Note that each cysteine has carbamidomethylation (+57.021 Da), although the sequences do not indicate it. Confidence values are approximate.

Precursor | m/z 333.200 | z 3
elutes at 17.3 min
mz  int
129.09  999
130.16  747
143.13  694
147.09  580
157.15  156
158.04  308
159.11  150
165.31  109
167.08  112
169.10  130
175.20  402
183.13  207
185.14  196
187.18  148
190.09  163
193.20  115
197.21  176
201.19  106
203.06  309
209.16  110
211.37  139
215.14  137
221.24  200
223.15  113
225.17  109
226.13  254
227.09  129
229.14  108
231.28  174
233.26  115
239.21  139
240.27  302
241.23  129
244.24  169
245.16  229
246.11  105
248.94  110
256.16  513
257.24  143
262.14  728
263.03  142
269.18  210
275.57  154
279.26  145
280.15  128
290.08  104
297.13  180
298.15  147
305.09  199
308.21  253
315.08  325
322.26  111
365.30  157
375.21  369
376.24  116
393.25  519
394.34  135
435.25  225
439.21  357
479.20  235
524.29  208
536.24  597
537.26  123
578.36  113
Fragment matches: 147.09 y1 +K, 375.21 y3 +DL, 435.25 y7^2, 129.09 y1-18, 376.24 y3 isotope
Assignment: KMILHDLK (prob. 0.75); other (prob. 0.25)
Observed mass: 996.578 Da

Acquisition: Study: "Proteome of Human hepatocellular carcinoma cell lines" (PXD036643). The biological source of the sample is Homo sapiens. Conditions of this sample: run type: fraction series; strain: HCCLM3; material: cultured cells; health: hepatocellular carcinoma; medium: DMEM with 10% fetal bovine serum; extract: whole-cell lysate tryptic peptides, high-pH reversed-phase fractionated; fraction: 5. The protein sample was treated with trypsin for digestion. MS/MS on Q Exactive HF, fragmentation by HCD. Fragment tolerance: 0.5 m/z.